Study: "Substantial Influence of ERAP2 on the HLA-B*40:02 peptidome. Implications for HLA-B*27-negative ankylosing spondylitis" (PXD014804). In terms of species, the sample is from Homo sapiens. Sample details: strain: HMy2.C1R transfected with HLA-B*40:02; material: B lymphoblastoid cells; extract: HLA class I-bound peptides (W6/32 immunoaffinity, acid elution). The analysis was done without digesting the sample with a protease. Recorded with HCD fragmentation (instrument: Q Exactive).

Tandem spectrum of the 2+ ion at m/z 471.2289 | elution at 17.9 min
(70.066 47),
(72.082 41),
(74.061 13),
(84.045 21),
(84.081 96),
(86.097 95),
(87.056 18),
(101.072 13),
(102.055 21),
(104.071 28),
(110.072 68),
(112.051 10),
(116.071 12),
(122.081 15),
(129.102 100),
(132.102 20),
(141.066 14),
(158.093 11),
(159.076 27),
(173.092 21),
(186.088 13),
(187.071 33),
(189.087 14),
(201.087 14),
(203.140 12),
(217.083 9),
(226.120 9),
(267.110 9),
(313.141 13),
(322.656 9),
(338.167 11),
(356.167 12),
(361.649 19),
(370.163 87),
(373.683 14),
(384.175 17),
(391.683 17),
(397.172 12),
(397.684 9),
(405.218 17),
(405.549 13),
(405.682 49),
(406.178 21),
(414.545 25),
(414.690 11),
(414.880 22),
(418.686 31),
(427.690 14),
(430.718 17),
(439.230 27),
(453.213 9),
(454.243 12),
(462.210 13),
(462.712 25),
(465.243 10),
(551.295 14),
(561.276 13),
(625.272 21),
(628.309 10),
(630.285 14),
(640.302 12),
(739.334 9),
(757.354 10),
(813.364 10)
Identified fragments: 132.102 y1 | 203.140 y2 | 454.243 y4 | 551.295 y5 | 813.364 y7 | 625.272 b5 | 313.141 b5^2 | 739.334 b6 | 370.163 b6^2 | 405.682 b7^2 | 226.120 b2-H2O | 561.276 b5-CH4SO | 361.649 b6-NH3^2 | 397.172 b7-NH3^2 | 439.230 precursor-CH4SO^2 | 462.712 precursor-NH3^2 | 70.066 Imm-P | 84.081 Imm-K-NH3 | 86.097 Imm-L/I | 87.056 Imm-N | 110.072 Imm-H
Candidate: KDM(+15.99)PHNAL
Probability: 0.99
Modifications: oxidation on M3 | Molecular formula: C39H64N12O13S | Error: -0.4 ppm | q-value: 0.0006 | Taxon: Homo sapiens | Stretches of unproven order: D2-M3